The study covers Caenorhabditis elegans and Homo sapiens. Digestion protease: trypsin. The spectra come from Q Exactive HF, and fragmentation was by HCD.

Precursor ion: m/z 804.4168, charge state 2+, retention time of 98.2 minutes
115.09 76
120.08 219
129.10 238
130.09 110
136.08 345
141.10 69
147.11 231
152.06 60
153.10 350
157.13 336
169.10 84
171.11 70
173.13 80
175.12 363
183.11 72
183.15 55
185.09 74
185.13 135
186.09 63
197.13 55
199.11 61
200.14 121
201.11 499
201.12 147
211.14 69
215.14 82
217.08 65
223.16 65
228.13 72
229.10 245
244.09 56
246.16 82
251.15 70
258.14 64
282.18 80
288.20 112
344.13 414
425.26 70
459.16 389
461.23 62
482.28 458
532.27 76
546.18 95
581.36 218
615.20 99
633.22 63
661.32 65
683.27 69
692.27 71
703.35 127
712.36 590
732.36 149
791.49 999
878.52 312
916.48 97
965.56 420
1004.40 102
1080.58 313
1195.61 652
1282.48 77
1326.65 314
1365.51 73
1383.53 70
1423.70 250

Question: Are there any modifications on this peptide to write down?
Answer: Nope.

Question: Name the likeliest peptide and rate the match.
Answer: ALPMDDSSPIVGHIR (0.99)

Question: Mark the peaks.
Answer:
y7+: 791.49
y11+: 1195.61
y13++: 712.36
int(PM-CO): 201.11
y4+: 482.28
y9+: 965.56
int(PMD): 344.13
int(PMDD): 459.16
y1+: 175.12
a2+: 157.13
y12+: 1326.65
y10+: 1080.58
y8+: 878.52
y13+: 1423.70
int(PM): 229.10
y5+: 581.36
b2+: 185.13
y13-H2O++: 703.35
y2+: 288.20
b3+: 282.18
int(SP): 185.09
y3+: 425.26
int(HI): 251.15
int(LP): 211.14
int(HI-CO): 223.16
int(PMDDSS): 633.22
int(LP-CO): 183.15
Likely also present: ADDENRSSEYDTLLAAEANAEK [z=3] - y1+ 147.11, y5+ 532.27, y6+ 661.32, y7+ 732.36, y9+ 916.48, b9+ 1004.40, b11+ 1282.48, b12+ 1383.53